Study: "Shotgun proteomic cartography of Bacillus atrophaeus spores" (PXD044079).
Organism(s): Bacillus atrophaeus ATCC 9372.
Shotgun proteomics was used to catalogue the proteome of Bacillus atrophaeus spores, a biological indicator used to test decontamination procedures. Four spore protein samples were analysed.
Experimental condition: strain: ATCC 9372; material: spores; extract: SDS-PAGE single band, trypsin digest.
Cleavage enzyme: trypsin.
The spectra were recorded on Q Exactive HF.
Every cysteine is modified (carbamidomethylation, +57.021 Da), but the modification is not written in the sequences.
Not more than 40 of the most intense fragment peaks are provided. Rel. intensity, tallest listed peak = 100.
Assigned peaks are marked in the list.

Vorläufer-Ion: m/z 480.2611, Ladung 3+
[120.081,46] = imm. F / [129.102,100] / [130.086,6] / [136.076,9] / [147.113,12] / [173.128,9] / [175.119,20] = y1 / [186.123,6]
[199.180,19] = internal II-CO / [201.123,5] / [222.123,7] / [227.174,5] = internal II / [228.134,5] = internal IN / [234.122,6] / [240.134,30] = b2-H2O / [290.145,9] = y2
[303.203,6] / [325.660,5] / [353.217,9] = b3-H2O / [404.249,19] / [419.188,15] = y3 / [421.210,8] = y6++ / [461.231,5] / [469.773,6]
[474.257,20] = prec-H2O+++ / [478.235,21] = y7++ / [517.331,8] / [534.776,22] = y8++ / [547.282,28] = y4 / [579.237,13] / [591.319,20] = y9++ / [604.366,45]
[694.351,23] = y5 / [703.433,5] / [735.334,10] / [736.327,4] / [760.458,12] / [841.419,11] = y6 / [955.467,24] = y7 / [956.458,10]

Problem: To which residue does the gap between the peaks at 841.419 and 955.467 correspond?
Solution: A gap of 114.048 fits asparagine (N), residue mass 114.043.

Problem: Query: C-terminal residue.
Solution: Arginine, written R.

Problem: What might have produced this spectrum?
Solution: EKIINFFKEDR (firm)
Probably co-isolated: GKYDDVGVSITGVK, 3+, precursor 479.92. Ions: y1 147.113, b2 186.123, y3 303.203, y4 404.249, y5 517.331, b5 579.237, y6 604.366, y7 703.433, b7 735.334, y8 760.458